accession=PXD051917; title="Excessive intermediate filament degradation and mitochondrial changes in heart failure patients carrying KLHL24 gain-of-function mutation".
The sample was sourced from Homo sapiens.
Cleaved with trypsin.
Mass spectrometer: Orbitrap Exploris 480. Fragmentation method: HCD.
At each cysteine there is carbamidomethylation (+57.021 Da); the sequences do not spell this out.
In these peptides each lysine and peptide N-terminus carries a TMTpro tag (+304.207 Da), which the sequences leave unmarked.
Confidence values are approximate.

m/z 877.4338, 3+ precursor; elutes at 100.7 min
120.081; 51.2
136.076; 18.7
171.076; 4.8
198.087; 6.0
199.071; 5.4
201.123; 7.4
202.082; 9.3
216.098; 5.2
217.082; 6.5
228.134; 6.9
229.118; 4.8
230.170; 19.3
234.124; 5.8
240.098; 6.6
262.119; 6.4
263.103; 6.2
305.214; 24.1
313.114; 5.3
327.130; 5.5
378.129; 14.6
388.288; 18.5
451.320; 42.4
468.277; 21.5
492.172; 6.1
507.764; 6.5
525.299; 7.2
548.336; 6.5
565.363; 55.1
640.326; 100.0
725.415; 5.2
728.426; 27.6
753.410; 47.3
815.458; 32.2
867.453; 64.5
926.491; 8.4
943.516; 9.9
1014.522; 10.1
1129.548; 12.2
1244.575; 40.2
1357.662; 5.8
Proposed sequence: YGDINFDDLNSEQSYNK
Estimated probability: 99%
Modified residues: only the fixed ones
Chemical formula: C103[13C]14H174N24[15N]4O40
Calculated mass: 2629.2793 Da
Error: +0.1 ppm
Intensity explained: 91%
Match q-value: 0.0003
Taxon: Homo sapiens
Order taken from the database: N10-E12
Fragment matches:
| m/z | ion |
|---|---|
| 640.33 | b3 |
| 867.45 | b5 |
| 565.36 | y2 |
| 120.08 | F immonium |
| 753.41 | b4 |
| 451.32 | y1 |
| 1244.58 | b8 |
| 815.46 | y4 |
| 728.43 | y3 |
| 305.21 | cleaved tag |
| 468.28 | b1 |
| 136.08 | Y immonium |
| 378.13 | internal FDD |
| 1129.55 | b7 |
| 1014.52 | b6 |
| 943.52 | y5 |
| 202.08 | internal NS |
| 926.49 | y5-NH3 |
| 201.12 | internal DI-CO |
| 525.30 | b2 |
| 228.13 | internal IN |
| 217.08 | internal SE |
| 548.34 | y2-NH3 |
| 262.12 | internal NF |
| 263.10 | internal FD |
| 492.17 | internal NFDD |
| 198.09 | internal QS-H2O |
| 1357.66 | b9 |
| 234.12 | internal NF-CO |
| 199.07 | internal SE-H2O |
| 725.42 | a4 |
| 216.10 | internal QS |
| 229.12 | internal DI |